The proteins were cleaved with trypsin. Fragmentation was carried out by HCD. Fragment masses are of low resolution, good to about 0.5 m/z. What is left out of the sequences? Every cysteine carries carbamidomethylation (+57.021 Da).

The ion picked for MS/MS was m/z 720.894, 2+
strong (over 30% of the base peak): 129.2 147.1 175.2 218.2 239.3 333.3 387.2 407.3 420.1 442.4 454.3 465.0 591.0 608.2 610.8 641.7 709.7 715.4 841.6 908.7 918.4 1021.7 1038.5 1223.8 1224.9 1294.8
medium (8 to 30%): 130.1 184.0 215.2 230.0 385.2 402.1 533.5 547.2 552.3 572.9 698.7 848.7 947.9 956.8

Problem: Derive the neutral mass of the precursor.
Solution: Result 1439.773 Da; calc: (m/z − 1.00728) × 2.

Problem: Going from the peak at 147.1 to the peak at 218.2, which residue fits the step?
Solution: The observed gap, 71.1, agrees with the residue mass of alanine (A), 71.0.

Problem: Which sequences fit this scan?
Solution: VRQPVEQALSDAK
Probability correct: 0.99

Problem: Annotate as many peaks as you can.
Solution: 147.1 = y1, 218.2 = y2, 333.3 = y3, 420.1 = y4, 533.5 = y5, 709.7 = b6, 908.7 = b8, 1021.7 = b9, 1223.8 = b11, 1294.8 = b12, 129.2 = y1-18, 402.1 = y4-18, 239.3 = b2-17, 1224.9 = b11 M+1

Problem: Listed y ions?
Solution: y1, y2, y3, y4 and y5.

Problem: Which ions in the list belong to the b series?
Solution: b6, b8, b9, b11 and b12.

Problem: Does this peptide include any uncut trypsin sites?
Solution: Yes, 1: after R2.